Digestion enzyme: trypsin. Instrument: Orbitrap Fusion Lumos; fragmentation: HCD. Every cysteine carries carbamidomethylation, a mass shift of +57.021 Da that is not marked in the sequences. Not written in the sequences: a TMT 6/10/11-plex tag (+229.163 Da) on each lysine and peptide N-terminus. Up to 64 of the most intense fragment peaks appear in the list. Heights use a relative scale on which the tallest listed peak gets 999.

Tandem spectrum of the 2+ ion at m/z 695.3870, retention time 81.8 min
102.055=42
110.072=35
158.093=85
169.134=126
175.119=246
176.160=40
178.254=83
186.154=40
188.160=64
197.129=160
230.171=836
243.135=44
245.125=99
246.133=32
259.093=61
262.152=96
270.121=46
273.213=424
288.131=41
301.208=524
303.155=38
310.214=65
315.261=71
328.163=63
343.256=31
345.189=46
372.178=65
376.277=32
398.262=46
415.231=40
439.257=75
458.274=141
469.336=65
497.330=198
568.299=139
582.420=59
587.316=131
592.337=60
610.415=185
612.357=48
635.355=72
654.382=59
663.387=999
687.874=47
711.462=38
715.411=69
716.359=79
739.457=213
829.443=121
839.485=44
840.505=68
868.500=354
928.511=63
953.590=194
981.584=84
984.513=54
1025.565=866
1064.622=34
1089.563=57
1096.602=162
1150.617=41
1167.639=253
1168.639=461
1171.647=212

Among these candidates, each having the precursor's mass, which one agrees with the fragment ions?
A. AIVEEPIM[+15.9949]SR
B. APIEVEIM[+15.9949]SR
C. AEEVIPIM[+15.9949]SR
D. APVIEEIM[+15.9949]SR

D - APVIEEIM[+15.9949]SR.

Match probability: 0.99
Fragment ions: 663.387 -> precursor-CH4SO^2, 1025.565 -> y9-CH4SO, 230.171 -> cleaved tag, 301.208 -> b1, 273.213 -> a1, 868.500 -> b6, 175.119 -> y1, 739.457 -> b5, 497.330 -> b3, 953.590 -> a7, 610.415 -> b4, 458.274 -> y4-CH4SO, 568.299 -> internal-PVIEE, 587.316 -> y5-CH4SO, 829.443 -> y7-CH4SO, 245.125 -> y2-NH3, 262.152 -> y2, 158.093 -> y1-NH3, 981.584 -> b7, 716.359 -> y6-CH4SO, 439.257 -> internal-PVIE, 840.505 -> a6, 310.214 -> internal-PVI, 469.336 -> a3, 372.178 -> internal-IEE, 928.511 -> y8-CH4SO, 582.420 -> a4, 1089.563 -> y9, 398.262 -> b2, 345.189 -> y3-CH4SO, 102.055 -> immonium E, 711.462 -> a5, 1064.622 -> b8-CH4SO